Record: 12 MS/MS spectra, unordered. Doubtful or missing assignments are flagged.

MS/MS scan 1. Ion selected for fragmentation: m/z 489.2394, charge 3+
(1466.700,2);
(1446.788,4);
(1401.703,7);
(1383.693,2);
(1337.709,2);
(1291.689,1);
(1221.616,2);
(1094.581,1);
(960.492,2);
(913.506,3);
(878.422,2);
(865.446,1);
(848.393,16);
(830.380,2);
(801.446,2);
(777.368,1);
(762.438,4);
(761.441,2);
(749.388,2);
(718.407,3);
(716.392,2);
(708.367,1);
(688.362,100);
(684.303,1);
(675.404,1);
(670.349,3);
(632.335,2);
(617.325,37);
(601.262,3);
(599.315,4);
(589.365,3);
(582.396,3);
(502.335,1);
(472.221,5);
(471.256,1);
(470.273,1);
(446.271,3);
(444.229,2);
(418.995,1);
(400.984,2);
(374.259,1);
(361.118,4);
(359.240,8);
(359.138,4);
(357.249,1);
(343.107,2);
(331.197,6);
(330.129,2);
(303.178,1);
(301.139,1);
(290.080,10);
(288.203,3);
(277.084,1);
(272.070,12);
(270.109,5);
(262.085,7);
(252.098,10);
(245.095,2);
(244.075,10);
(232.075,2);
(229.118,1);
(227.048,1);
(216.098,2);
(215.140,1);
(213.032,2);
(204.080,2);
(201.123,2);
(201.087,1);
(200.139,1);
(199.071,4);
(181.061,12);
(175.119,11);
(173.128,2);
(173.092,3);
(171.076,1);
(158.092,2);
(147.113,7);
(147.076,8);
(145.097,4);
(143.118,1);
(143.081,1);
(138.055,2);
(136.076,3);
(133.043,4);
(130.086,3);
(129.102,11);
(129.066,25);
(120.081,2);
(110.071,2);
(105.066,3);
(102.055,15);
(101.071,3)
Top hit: (+42.01)-AMNLEM(+15.99)ESNLKK
Probability: 0.40
Alternatives: none close
Fragment assignments:
102.055	Imm-E
129.102	y1-H2O
147.113	y1
472.221	b4
359.138	b3
589.365	y5
718.407	y6
601.262	b5
130.086	y1-NH3
245.095	b2
1221.616	y10
801.446	y7-CH4SO
444.229	a4
865.446	y7
502.335	y4
684.303	b6-CH4SO

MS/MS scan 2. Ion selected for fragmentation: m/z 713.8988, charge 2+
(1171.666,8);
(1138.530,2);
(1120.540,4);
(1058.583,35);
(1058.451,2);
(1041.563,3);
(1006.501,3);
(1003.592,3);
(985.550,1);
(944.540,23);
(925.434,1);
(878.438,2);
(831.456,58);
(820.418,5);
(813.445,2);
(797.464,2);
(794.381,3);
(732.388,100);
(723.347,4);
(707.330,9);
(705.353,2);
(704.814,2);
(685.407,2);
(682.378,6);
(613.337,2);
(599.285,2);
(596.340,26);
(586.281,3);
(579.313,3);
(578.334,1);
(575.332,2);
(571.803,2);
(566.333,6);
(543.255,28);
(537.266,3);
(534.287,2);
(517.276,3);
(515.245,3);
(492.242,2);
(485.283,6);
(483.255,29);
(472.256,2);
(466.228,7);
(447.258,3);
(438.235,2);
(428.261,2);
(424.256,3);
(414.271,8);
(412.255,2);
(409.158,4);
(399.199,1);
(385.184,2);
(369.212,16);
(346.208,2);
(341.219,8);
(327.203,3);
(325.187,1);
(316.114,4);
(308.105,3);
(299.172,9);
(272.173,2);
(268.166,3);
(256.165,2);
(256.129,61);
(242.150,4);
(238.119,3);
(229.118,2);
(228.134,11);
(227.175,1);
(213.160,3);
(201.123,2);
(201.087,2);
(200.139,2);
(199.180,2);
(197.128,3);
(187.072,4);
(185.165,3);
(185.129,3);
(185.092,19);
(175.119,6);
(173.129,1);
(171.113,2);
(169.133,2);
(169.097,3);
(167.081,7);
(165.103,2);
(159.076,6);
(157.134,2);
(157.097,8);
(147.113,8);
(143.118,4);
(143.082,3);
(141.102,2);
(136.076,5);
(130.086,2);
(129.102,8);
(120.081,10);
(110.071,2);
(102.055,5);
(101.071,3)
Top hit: (+42.01)-AAALNIVPTSTGAAK
Probability: 0.80
Alternatives: none close
Fragment assignments:
732.388	y8
256.129	b3
831.456	y9
1058.583	y11
483.255	b5
596.340	b6
944.540	y10
185.092	b2
369.212	b4
228.134	a3
299.172	ALN internal
157.097	a2
341.219	a4
1171.666	y12
129.102	y1-H2O
147.113	y1
466.228	b5-NH3
167.081	b2-H2O
159.076	TG internal
185.165	IV-CO internal
213.160	IV internal
238.119	b3-H2O
185.129	AL internal
515.245	PTSTGA internal
1041.563	y11-NH3
424.256	NIVP internal
327.203	NIV internal
197.128	VP internal
143.082	AA internal
447.258	y5
579.313	b6-NH3
157.134	AL-CO internal
169.133	VP-CO internal
200.139	y2-H2O
201.123	y2-NH3
256.165	AAL internal
412.255	ALNI internal
130.086	y1-NH3
346.208	y4
613.337	y13-NH3^2+
534.287	y6
813.445	y9-H2O
578.334	b6-H2O

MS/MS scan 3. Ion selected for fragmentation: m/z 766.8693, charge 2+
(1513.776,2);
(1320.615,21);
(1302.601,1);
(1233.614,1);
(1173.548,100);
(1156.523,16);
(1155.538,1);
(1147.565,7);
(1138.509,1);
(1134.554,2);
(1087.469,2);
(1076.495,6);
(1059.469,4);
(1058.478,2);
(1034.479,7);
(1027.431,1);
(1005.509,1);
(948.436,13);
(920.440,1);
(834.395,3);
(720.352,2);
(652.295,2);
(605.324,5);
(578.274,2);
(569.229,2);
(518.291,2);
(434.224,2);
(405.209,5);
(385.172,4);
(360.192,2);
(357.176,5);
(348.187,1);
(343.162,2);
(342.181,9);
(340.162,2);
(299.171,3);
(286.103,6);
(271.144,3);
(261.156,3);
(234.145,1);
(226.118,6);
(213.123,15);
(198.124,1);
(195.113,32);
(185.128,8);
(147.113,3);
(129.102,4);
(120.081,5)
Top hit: (+26.02)-VSFPQNNDSLGSNK
Probability: 0.80
Alternatives: none close
Fragment assignments:
1173.548	y11
195.113	b2-H2O
1320.615	y12
1156.523	y11-NH3
213.123	b2
948.436	y9
342.181	b3-H2O
185.128	a2
226.118	PQ internal
1076.495	y10
120.081	Imm-F
405.209	y4
605.324	y6
129.102	y1-H2O
1059.469	y10-NH3
834.395	y8
147.113	y1
261.156	y2
569.229	PQNND internal
720.352	y7
1058.478	y10-H2O
518.291	y5
652.295	y12-NH3^2+
360.192	b3
340.162	PQN internal
578.274	y11-H2O^2+
1302.601	y12-H2O
198.124	PQ-CO internal
348.187	y3
1155.538	y11-H2O

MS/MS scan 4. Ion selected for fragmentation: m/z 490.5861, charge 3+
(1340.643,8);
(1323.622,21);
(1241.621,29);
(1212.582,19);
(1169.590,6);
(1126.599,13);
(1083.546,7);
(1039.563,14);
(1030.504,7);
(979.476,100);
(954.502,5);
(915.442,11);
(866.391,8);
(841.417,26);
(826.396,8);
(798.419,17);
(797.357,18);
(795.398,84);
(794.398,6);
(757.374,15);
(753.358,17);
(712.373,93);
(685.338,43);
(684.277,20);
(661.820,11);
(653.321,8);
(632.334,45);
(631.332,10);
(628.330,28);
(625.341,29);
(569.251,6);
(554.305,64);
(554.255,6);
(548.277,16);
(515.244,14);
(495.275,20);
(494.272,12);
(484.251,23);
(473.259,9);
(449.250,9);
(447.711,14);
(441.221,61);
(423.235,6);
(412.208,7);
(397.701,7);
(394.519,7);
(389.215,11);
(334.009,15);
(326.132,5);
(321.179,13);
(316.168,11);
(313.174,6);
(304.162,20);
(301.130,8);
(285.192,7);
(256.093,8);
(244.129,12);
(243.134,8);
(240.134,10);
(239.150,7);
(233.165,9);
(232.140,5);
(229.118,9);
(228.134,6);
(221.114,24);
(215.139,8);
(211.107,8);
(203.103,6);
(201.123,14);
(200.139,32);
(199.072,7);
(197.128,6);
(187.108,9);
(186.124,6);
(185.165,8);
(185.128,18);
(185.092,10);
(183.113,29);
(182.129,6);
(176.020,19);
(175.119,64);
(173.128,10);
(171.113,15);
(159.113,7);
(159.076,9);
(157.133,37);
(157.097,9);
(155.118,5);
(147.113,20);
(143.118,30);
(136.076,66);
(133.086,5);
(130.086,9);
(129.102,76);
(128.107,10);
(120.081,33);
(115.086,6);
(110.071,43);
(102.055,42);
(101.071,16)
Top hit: TNGIEIEDFVFGK selected as M+1
Probability: 0.50
Alternatives: DLDVDKASAM(+15.99)FLK selected as M+1 (0.05)
Fragment assignments, assuming the first:
712.373	y6
129.102	y1-H2O
102.055	Imm-E
120.081	Imm-F
628.330	b6
841.417	y7
484.251	precursor-H2O^3+
147.113	y1
757.374	b7
515.244	b5
187.108	y2-NH3
130.086	y1-NH3
256.093	b3-NH3
199.072	b2-NH3
1083.546	y9
412.208	y7-H2O^2+
186.124	y2-H2O
954.502	y8

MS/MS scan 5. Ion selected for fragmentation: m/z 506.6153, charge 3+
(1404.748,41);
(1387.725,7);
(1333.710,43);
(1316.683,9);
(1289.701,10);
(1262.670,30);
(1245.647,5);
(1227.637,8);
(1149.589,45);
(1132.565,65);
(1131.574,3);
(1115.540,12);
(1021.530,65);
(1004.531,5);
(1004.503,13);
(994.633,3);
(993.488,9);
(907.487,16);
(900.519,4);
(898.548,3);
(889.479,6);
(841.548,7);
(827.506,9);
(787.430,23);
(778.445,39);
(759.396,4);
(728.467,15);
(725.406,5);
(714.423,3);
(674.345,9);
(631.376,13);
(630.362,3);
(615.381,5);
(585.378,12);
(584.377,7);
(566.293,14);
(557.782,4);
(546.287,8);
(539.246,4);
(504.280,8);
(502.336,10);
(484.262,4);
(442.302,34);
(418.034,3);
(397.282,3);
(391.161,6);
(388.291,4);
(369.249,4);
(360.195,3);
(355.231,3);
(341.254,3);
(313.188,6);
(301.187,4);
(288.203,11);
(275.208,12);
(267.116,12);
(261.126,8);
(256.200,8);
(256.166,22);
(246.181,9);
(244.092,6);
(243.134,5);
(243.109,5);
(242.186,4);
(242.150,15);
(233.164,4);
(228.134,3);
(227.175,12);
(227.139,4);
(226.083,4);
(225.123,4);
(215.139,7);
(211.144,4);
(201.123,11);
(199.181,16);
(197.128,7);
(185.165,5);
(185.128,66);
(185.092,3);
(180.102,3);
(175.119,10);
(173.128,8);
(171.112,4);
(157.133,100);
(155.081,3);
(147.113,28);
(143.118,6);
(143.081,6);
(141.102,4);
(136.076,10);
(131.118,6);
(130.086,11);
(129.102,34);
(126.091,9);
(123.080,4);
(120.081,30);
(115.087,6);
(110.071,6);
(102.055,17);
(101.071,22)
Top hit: LAALQNEFENVK(+14.02)K
Probability: 0.35
Alternatives: none close
Fragment assignments:
157.133	a2
185.128	b2
1021.530	y8
1132.565	y9-NH3
1149.589	y9
1333.710	y11
1404.748	y12
778.445	y6
129.102	y1-H2O
1262.670	y10
120.081	Imm-F
147.113	y1
101.071	Imm-Q
256.166	b3
102.055	Imm-E
907.487	y7
242.150	LQ internal
566.293	y9-H2O^2+
631.376	y5
1004.503	y8-NH3
130.086	y1-NH3
502.336	y4
1316.683	y11-NH3
1387.725	y12-NH3
143.081	AA internal
115.087	AA-CO internal
391.161	NEF internal
313.188	ALQ internal
244.092	NE internal
889.479	y7-H2O
1245.647	y10-NH3
243.109	QN internal
242.186	VK(+14.02) internal
388.291	y3
226.083	NE-H2O internal
369.249	b4
341.254	a4
1131.574	y9-H2O

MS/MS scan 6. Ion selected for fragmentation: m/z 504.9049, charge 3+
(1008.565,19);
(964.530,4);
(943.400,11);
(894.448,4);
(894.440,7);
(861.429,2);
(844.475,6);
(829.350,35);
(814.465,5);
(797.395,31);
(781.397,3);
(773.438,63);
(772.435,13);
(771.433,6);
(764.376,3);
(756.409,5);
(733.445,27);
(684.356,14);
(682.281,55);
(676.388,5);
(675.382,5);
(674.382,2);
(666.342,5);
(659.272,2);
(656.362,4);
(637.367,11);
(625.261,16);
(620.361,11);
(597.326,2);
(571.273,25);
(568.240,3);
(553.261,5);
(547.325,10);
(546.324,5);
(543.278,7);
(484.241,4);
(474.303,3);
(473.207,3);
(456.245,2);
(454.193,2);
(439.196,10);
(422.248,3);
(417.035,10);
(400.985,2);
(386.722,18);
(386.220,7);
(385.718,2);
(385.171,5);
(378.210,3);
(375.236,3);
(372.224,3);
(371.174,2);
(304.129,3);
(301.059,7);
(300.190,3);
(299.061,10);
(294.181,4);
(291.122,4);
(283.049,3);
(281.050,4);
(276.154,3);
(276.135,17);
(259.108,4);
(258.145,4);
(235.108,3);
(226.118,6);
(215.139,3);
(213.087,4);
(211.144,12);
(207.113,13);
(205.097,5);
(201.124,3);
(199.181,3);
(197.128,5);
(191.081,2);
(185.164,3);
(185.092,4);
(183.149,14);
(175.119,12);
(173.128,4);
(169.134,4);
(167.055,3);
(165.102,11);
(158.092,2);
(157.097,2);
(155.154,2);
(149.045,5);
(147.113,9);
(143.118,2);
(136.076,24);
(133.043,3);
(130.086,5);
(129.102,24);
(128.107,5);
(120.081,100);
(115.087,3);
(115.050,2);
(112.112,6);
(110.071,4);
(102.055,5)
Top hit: SPTGEVIFGGETM(+31.99)R
Probability: 0.90
Alternatives: none close
PTMs: dioxidation on M13
Precursor error: +0.2 ppm
Intensity explained: 36%
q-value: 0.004
Fragment assignments:
120.081	Imm-F
682.281	y6
829.350	y7
571.273	b6
625.261	y5
684.356	b7
175.119	y1
439.196	y3
543.278	a6
553.261	b6-H2O
102.055	Imm-E
385.171	PTGE internal
666.342	b7-H2O
484.241	PTGEV internal
185.092	b2
656.362	a7
258.145	a3
568.240	y4
304.129	y5-H2O^2+
158.092	y1-NH3
157.097	a2
597.326	PTGEVI internal
454.193	b5-H2O

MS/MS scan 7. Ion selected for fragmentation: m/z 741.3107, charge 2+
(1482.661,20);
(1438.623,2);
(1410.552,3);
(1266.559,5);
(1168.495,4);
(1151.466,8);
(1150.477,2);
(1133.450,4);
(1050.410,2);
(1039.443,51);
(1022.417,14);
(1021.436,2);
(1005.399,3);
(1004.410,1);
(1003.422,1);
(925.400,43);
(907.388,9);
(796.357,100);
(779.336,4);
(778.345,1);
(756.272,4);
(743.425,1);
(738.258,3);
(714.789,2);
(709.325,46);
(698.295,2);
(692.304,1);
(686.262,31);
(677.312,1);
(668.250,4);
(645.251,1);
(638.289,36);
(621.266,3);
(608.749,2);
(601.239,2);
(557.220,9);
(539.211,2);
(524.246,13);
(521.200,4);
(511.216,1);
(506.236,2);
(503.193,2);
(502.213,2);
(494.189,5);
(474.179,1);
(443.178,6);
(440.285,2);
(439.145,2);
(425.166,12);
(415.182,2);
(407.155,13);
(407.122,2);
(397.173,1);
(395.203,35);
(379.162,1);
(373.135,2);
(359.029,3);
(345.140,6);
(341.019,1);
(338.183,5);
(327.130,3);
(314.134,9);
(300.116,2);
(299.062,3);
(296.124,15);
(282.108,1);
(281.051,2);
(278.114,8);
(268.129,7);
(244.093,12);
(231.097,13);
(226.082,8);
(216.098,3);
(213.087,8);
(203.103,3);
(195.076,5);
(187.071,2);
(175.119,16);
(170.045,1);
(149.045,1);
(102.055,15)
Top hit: ETT(-18.01)ENESANEGYR
Probability: 0.55
Alternatives: ET(-18.01)TENESANEGYR (0.30); E(-18.01)TTENESANEGYR (0.05)
Fragment assignments, assuming the first:
796.357	y7
1039.443	y9
709.325	y6
925.400	y8
638.289	y5
395.203	y3
686.262	b6
175.119	y1
296.124	b3-H2O
102.055	a1
1022.417	y9-NH3
524.246	y4
231.097	b2
425.166	b4-H2O
244.093	EN internal
314.134	b3
907.388	y8-H2O
557.220	b5
1151.466	y10-NH3
226.082	EN-H2O internal
213.087	b2-H2O
443.178	b4
338.183	y2
756.272	b7-NH3
1168.495	y10
668.250	b6-H2O
779.336	y7-NH3
203.103	a2
621.266	y5-NH3
216.098	EN-CO internal
327.130	T(-18.01)EN internal
506.236	y4-H2O
187.071	EG internal
1021.436	y9-H2O
415.182	a4
373.135	ENE internal
539.211	b5-H2O
1150.477	y10-H2O
692.304	y6-NH3
511.216	y9-H2O^2+
778.345	y7-H2O

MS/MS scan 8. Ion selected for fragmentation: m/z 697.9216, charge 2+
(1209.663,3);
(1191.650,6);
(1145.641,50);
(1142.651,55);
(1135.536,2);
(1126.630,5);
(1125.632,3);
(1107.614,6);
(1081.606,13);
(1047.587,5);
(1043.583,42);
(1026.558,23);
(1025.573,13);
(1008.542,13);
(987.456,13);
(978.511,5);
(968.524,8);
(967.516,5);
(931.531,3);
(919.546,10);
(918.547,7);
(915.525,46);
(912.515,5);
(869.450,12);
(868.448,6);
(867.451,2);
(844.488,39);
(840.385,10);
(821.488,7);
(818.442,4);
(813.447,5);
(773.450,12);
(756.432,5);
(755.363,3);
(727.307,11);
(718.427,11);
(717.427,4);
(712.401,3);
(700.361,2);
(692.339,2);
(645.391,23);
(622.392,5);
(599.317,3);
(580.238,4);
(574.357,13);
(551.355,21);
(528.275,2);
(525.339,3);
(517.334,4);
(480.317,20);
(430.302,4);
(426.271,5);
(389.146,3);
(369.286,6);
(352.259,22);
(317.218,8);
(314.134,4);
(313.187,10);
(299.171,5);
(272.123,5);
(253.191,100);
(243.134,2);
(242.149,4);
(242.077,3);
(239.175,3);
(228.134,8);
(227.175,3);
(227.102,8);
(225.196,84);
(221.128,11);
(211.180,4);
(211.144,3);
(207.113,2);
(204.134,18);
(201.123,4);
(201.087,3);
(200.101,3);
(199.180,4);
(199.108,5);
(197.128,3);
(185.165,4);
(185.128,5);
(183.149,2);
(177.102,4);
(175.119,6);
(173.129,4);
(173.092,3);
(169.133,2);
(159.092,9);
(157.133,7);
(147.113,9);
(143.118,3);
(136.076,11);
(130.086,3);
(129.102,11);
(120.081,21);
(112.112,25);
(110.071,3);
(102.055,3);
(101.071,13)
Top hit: (+26.02)-LLVQAAQAGSLIGK
Probability: 0.85
Alternatives: none close
PTMs: an acetaldehyde adduct on the N-terminus
Precursor error: -0.5 ppm
Intensity explained: 61%
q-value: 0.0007
Fragment assignments:
253.191	b2
225.196	a2
1142.651	y12
915.525	y10
1043.583	y11
844.488	y9
112.112	a1
1026.558	y11-NH3
645.391	y7
352.259	b3
551.355	b5
480.317	b4
204.134	y2
1025.573	y11-H2O
574.357	y6
101.071	Imm-Q
773.450	y8
129.102	y1-H2O
147.113	y1
228.134	VQ internal
317.218	y3
821.488	b8
622.392	b6
299.171	VQA internal
517.334	y5
199.180	LI-CO internal
201.123	SL internal
173.129	SL-CO internal
430.302	y4
1125.632	y12-NH3
227.175	LI internal
130.086	y1-NH3
200.101	QA internal

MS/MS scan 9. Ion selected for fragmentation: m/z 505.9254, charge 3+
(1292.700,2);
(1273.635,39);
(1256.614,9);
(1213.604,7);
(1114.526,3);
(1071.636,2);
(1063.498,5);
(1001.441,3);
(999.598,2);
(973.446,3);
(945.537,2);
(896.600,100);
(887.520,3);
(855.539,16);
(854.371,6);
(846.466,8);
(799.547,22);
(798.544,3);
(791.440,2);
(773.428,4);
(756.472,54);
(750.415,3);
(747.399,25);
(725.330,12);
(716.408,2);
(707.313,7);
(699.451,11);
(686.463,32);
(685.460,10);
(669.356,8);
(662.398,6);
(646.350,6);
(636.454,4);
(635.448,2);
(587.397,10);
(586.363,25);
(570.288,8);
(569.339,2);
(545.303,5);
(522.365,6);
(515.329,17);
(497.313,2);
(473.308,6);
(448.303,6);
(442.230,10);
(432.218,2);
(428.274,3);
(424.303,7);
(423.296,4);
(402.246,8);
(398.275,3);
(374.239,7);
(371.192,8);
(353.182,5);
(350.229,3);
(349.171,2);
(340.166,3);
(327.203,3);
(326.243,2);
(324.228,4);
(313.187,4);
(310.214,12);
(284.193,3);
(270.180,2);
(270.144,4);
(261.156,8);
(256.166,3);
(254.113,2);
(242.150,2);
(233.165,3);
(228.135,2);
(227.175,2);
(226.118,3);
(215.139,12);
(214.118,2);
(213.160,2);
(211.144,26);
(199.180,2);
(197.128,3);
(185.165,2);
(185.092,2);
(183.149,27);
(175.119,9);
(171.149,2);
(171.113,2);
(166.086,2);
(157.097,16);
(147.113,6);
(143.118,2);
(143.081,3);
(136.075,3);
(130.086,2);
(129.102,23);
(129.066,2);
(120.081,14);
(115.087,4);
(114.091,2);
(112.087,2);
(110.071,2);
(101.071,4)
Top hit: none found

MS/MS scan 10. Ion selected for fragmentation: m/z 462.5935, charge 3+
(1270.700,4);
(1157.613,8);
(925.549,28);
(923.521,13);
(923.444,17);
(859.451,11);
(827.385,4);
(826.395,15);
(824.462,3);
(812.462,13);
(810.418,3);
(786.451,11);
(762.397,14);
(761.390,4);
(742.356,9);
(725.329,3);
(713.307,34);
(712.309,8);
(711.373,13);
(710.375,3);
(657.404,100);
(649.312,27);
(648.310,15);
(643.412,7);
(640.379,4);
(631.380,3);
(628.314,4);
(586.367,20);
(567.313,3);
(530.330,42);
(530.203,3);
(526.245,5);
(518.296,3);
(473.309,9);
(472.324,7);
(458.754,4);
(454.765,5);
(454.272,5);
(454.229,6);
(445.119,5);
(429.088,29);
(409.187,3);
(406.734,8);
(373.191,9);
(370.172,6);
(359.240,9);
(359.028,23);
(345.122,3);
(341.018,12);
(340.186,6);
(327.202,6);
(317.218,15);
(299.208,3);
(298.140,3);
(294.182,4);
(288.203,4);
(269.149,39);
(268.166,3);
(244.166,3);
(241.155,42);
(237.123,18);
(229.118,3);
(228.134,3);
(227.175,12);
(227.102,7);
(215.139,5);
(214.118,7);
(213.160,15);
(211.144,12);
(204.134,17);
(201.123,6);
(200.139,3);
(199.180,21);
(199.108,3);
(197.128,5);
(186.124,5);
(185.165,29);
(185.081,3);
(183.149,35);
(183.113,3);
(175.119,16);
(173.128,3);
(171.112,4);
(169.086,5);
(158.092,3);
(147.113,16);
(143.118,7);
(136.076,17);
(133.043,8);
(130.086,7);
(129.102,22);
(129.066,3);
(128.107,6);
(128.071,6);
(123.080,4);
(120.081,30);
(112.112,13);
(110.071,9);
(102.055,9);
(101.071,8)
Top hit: LVC(+57.02)PSANIGGVIGK selected as M+1
Probability: 0.99
Alternatives: none close
PTMs: carbamidomethylation on C3
Intensity explained: 20%
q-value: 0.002
Fragment assignments:
530.330	y6
185.165	a2
129.102	y1-H2O
204.134	y2
147.113	y1
317.218	y3
213.160	b2
373.191	b3
473.309	y5
742.356	b7
133.043	Imm-C(cam)
643.412	y7
130.086	y1-NH3
186.124	y2-H2O
628.314	b6
725.329	b7-NH3
299.208	y3-H2O

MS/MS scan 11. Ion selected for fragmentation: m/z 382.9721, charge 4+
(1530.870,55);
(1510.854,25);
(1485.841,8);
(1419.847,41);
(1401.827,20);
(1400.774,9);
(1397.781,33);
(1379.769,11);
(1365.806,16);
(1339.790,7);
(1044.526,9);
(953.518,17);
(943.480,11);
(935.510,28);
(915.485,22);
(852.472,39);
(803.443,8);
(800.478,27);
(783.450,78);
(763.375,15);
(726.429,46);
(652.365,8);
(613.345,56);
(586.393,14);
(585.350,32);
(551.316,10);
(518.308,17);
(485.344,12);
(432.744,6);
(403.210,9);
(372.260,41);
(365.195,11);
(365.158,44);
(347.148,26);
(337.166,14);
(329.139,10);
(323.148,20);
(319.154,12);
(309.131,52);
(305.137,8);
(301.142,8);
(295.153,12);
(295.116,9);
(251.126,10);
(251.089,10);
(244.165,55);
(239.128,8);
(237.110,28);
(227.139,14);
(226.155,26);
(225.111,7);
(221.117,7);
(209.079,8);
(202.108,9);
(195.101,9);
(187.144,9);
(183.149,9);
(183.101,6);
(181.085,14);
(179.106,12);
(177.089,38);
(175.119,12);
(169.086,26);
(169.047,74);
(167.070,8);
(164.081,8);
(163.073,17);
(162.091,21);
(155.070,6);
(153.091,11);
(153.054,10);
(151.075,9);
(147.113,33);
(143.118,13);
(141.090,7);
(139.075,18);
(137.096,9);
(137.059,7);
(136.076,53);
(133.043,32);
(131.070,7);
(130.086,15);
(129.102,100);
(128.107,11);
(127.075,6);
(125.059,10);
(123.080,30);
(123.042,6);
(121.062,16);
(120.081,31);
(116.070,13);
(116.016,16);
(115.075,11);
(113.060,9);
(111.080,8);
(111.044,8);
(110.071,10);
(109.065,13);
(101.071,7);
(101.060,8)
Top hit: (+26.02)-YGRPLLGC(+57.02)TIKPK
Probability: 0.85
Alternatives: none close
PTMs: an acetaldehyde adduct on the N-terminus and carbamidomethylation on C8
Precursor error: -0.2 ppm
Intensity explained: 36%
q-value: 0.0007
Fragment assignments:
129.102	y1-H2O
783.450	b7
613.345	b5
244.165	y2
136.076	Imm-Y
726.429	b6
372.260	y3
147.113	y1
133.043	Imm-C(cam)
585.350	a5
226.155	y2-H2O
915.485	a8
162.091	a1
130.086	y1-NH3
586.393	y5
227.139	y2-NH3
485.344	y4
943.480	b8
1044.526	b9
403.210	b3
202.108	b3^2+
803.443	y7
1339.790	y12

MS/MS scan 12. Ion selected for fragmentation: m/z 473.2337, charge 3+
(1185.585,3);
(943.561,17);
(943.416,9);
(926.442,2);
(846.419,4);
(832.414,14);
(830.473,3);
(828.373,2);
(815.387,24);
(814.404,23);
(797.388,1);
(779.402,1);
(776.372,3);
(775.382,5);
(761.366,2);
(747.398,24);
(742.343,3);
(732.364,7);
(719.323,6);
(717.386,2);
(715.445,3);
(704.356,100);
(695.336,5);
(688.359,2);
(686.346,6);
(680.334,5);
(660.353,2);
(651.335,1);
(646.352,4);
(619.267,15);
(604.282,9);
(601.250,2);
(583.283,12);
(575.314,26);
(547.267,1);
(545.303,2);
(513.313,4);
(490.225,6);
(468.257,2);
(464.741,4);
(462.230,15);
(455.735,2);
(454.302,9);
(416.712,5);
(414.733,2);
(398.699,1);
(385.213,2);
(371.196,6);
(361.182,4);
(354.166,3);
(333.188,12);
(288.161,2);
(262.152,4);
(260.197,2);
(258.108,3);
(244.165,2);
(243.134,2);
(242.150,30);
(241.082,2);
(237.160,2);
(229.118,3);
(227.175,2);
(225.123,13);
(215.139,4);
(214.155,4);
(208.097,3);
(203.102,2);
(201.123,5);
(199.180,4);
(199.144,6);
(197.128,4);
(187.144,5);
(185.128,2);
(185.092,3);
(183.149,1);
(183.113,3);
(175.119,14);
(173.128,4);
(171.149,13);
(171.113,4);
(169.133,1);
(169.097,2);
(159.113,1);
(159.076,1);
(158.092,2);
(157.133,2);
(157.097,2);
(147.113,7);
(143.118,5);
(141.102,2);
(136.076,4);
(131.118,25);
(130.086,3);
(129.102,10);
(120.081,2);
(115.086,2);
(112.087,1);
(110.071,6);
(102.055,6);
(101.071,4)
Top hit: ETVRDPVEEGER selected as M+2
Probability: 0.99
Alternatives: none close
PTMs: none
Intensity explained: 15%
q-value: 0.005
Fragment assignments:
815.387	y7
619.267	y5
175.119	y1
583.283	b5-H2O
102.055	a1
490.225	y4
680.334	b6-H2O
361.182	y3
1185.585	y10
601.250	y5-H2O
158.092	y1-NH3
203.102	a2
468.257	b4-H2O
779.402	b7-H2O
112.087	Imm-R-NH3

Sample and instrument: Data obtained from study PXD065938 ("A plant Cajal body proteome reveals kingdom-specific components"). Sample species: Nicotiana benthamiana. Proteins were cut into peptides with trypsin. Fragment peaks have been charge-reduced to 1+ wherever their charge could be determined.